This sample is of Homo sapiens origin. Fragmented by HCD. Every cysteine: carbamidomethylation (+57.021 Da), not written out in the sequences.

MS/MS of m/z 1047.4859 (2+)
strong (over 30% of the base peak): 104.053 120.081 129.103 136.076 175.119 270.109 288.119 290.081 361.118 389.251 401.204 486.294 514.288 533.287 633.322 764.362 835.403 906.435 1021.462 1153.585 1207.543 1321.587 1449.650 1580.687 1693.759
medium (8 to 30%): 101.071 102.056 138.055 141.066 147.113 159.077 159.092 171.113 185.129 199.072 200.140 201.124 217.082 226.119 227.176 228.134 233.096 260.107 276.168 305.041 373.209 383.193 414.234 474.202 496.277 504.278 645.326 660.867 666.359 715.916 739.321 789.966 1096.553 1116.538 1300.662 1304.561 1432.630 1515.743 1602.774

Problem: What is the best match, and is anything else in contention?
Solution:
* ASEILMQNWDAAMEDLTR (99%)

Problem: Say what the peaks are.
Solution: 175.119 is y1 | 276.168 is y2 | 389.251 is y3 | 504.278 is y4 | 633.322 is y5 | 764.362 is y6 | 835.403 is y7 | 906.435 is y8 | 1021.462 is y9 | 1207.543 is y10 | 1321.587 is y11 | 1449.650 is y12 | 1580.687 is y13 | 1693.759 is y14 | 159.077 is b2 | 288.119 is b3 | 401.204 is b4 | 514.288 is b5 | 645.326 is b6 | 1304.561 is y11-NH3 | 1432.630 is y12-NH3 | 141.066 is b2-H2O | 270.109 is b3-H2O | 383.193 is b4-H2O | 496.277 is b5-H2O | 373.209 is a4 | 486.294 is a5 | 199.072 is int(SE-H2O) | 217.082 is int(SE) | 227.176 is int(IL) | 260.107 is int(MQ) | 101.071 is imm. Q | 102.056 is imm. E | 104.053 is imm. M | 159.092 is imm. W

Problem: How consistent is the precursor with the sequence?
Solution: Error +0.7 ppm vs. calculated m/z 1047.4852.

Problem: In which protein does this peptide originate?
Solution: Eukaryotic translation initiation factor 3 subunit E (EIF3E, P60228), residues 174 to 191.

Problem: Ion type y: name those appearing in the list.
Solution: y1, y2, y3, y4, y5, y6, y7, y8, y9, y10, y11, y12, y13 and y14.